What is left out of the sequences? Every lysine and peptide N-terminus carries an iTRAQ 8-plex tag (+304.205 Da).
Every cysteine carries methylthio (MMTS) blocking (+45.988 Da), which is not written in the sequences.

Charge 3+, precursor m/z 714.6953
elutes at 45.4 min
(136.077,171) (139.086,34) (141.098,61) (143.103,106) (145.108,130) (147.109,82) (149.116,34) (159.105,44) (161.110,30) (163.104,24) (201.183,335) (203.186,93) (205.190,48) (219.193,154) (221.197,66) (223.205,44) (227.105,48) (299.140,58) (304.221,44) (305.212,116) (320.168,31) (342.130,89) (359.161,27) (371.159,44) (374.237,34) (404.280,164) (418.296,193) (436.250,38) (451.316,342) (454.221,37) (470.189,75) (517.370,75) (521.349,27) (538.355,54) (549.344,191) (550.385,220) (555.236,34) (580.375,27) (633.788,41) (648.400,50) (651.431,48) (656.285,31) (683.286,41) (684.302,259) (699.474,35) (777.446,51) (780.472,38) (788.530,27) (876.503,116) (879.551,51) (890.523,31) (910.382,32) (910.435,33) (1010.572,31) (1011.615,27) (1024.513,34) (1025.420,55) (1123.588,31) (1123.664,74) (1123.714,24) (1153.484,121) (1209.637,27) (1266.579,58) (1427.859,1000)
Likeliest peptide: CTEPEDQLYYVK
Confidence: high, 99%
Other candidates: -
Mods: only the fixed ones | Precursor error: +0.3 ppm | Matched intensity: 29% | Source protein: Probable serine carboxypeptidase CPVL (CPVL, Q9H3G5) | Position in protein: 320-331 | Residues whose order the peaks leave open: C1-E3, P4-E5
Fragment ions: Y immonium (136.077); tag ion (305.212); int. PED (342.130); y1 (451.316); int. PEDQ (470.189); y2 (550.385); b3 (684.302); y4 (876.503); b5 (910.382); b6 (1025.420); b7 (1153.484); b8 (1266.579)

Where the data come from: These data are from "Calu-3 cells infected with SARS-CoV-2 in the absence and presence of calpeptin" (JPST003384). The sample derives from Homo sapiens. The sample: strain: Calu-3; material: cells. The protease used was trypsin. MS/MS acquired on TripleTOF 5600.